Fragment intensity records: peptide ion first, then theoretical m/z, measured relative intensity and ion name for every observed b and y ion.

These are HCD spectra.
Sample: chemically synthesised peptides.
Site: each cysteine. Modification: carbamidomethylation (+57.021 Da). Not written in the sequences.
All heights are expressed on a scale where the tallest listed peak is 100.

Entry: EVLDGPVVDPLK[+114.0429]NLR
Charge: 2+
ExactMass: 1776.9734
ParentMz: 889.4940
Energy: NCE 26
m_z: [175.119,229.118,288.203,342.202,402.246,457.229,514.251,534.812,611.304,632.872,644.384,661.383,710.372,718.896,757.468,775.438,809.440,824.973,854.521,924.467,969.548,1068.616,1134.604,1167.684,1264.737,1321.759,1376.742,1436.786,1549.870,1603.869]
RelativeIntensity: [6,32,3,5,15,11,10,2,3,36,8,60,17,37,2,57,18,3,92,17,100,50,2,7,43,34,4,21,4,1]
label: ["y1","b2","y2","b3","y3","b4","b5","y8^2","b6","y10^2","y4","y11^2","b7","y12^2","y5","y13^2","b8","y14^2","y6","b9","y7","y8","b11","y9","y10","y11","b12","y12","y13","b14"]

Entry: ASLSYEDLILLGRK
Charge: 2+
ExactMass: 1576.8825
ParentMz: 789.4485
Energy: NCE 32
m_z: [147.113,159.076,272.160,303.214,359.193,360.235,406.789,464.303,473.319,522.256,528.824,586.404,610.356,651.298,653.872,699.488,710.414,753.930,766.325,812.572,879.409,927.599,992.494,1056.641,1105.578,1218.662,1219.704,1306.737,1419.821,1431.784]
RelativeIntensity: [5,21,14,6,28,63,1,3,54,4,7,99,20,3,35,68,23,11,12,66,8,78,4,100,1,1,76,87,10,2]
label: ["y1","b2","b3","y2","b4","y3","y7^2","y8^2","y4","b5","y9^2","y5","y10^2","b6","y11^2","y6","y12^2","y13^2","b7","y7","b8","y8","b9","y9","b10","b11","y10","y11","y12","b13"]

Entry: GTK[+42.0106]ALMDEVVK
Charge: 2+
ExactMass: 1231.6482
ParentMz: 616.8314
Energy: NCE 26
m_z: [147.113,159.076,246.181,329.182,345.250,400.219,474.292,513.303,537.797,588.321,589.319,644.344,720.360,833.444,888.413,904.481,987.482,1074.586,1086.550]
RelativeIntensity: [11,6,10,28,5,24,8,10,62,8,19,2,54,72,1,100,2,16,2]
label: ["y1","b2","y2","b3","y3","b4","y4","b5","y9^2","y10^2","y5","b6","y6","y7","b8","y8","b9","y9","b10"]

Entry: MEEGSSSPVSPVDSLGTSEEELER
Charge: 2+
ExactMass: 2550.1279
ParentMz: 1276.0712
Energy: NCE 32
m_z: [175.119,261.090,304.162,390.133,417.246,447.154,534.186,546.288,621.218,675.331,708.250,780.873,804.373,805.303,824.389,891.405,904.372,922.450,965.966,991.404,992.453,1049.475,1088.456,1162.559,1187.525,1249.591,1302.552,1364.618,1463.686,1560.739,1647.771,1746.839,1843.892,1930.924]
RelativeIntensity: [9,12,6,7,9,6,8,10,3,10,9,10,7,2,8,19,6,19,4,6,11,51,1,15,2,46,1,29,5,100,62,5,52,8]
label: ["y1","b2","y2","b3","y3","b4","b5","y4","b6","y5","b7","y14^2","y6","b8","y15^2","y7","b9","y17^2","y18^2","b10","y8","y9","b11","y10","b12","y11","b13","y12","y13","y14","y15","y16","y17","y18"]

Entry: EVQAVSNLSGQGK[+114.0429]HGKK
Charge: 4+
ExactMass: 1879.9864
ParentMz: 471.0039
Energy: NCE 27
m_z: [147.113,229.118,347.525,357.177,384.727,385.219,423.234,428.214,448.757,452.244,477.267,485.267,508.946,520.783,527.282,577.325,614.314,634.347,677.863,727.397,728.357,762.916,768.448,953.528,1040.560]
RelativeIntensity: [3,4,4,6,3,3,2,10,3,9,33,7,3,100,8,27,3,19,51,4,3,2,4,2,2]
label: ["y1","b2","y9^3","b3","y6^2","y10^3","y11^3","b4","y7^2","y12^3","y8^2","y13^3","y14^3","y9^2","b5","y10^2","b6","y11^2","y12^2","y13^2","b7","y14^2","y6","y8","y9"]